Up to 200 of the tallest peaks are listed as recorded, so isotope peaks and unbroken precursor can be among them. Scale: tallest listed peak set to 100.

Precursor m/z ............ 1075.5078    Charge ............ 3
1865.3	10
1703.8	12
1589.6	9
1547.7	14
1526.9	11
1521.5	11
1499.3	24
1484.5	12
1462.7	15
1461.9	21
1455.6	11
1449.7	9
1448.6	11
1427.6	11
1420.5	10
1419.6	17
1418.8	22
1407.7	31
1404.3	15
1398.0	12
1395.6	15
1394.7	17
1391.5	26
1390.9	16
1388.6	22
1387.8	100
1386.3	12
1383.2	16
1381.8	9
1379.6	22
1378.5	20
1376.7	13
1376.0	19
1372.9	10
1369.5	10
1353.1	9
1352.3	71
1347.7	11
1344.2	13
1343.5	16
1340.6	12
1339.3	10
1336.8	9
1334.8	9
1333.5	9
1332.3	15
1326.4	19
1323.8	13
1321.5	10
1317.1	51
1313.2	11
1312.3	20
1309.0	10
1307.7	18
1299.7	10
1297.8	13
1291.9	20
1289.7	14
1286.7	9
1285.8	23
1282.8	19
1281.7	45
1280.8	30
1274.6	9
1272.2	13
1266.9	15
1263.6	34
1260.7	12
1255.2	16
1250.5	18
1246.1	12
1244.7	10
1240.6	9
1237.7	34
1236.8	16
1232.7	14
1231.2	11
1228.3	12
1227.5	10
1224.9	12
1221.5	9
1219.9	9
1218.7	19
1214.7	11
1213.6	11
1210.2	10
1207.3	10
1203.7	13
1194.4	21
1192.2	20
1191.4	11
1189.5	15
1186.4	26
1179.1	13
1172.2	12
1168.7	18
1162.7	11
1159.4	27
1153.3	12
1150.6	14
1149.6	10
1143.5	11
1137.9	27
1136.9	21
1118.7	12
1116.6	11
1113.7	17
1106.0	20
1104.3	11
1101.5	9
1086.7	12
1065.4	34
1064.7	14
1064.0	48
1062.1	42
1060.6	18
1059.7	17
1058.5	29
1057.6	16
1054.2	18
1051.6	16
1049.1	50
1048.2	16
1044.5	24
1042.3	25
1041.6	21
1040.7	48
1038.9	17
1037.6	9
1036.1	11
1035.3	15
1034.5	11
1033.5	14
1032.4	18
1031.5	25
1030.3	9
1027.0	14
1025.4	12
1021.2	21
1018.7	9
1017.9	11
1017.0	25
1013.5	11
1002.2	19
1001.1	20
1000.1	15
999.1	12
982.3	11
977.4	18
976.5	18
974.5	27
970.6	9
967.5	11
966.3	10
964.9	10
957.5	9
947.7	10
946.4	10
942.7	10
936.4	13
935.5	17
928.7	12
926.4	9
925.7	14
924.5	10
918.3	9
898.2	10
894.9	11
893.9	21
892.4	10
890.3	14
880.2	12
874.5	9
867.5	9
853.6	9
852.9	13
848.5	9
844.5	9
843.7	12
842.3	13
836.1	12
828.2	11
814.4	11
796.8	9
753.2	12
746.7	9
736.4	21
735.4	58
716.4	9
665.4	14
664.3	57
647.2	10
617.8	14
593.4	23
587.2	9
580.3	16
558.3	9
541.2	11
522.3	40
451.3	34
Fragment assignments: y3 +FER (451.3), y4 +A (522.3), y5 +A (593.4), y6 +A (664.3), y7 +A (735.4), y8 +L (848.5), y9 +S (935.5), y16 2+ (853.6), y18 2+ +SG (925.7), y26 2+ (1347.7), b9 (918.3), b10 +L (1031.5), b14 (1462.7), b17 +GLA (1703.8), b26 2+ (1317.1), b27 2+ +A (1352.3), b28 2+ +A (1387.8), b12 or y12-NH3 (1274.6), y6 13C (665.4), y7 13C (736.4), y9 13C (936.4), b10 13C (1032.4)
Candidates, best first: {"DSQISDTGNLQDTSGLATENLESLAAAAFER": "fairly high, 90%"}
Mods: none
Error: -3.1 ppm
Share of listed intensity explained: 19%
Precursor neutral mass: 3223.502 Da

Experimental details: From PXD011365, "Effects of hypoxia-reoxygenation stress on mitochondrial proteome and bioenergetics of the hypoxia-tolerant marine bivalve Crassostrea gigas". Material from Magallana gigas was analysed. Sample conditions: material: gill mitochondria; extract: phosphoprotein-enriched mitochondrial proteins. Cleavage enzyme: trypsin. The fragment scans are low resolution (about ±0.5 m/z).